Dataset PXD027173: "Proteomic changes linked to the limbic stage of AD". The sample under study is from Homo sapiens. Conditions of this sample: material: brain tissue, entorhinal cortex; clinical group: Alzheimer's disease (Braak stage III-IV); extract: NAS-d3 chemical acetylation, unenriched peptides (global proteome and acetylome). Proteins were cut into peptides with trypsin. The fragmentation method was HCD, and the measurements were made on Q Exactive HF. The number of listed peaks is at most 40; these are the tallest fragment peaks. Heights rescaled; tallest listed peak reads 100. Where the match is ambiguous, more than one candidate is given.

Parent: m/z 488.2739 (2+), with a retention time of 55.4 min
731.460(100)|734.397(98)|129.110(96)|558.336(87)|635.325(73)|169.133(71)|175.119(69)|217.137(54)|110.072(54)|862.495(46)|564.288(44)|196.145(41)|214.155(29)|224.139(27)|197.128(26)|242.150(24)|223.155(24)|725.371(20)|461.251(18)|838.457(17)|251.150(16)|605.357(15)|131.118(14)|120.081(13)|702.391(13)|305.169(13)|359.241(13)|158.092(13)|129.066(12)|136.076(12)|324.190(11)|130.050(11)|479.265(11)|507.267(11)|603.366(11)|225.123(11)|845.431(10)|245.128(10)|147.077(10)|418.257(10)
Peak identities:
175.119 → y1 +R
507.267 → y4 +GQF
564.288 → y5 +G
635.325 → y6 +A
734.397 → y7 +V
242.150 → b2 +QL
158.092 → y1-NH3
224.139 → b2-H2O
225.123 → b2-NH3
324.190 → b3-NH3
214.155 → a2
479.265 → precursor-H2O++
120.081 → immonium F
Candidates:
#1 QLVAGGQFR (prob. 0.99)
Chemical formula: C43H70N14O12; Precursor error: +3.6 ppm; Share of listed intensity explained: 35%; Protein: Synaptophysin (SYP, P08247); Location: 12-20; Protein's organism: Homo sapiens; Cleavage: one end was not made by the enzyme; Order not fixed by the main ion series: Q1-L2, G6-F8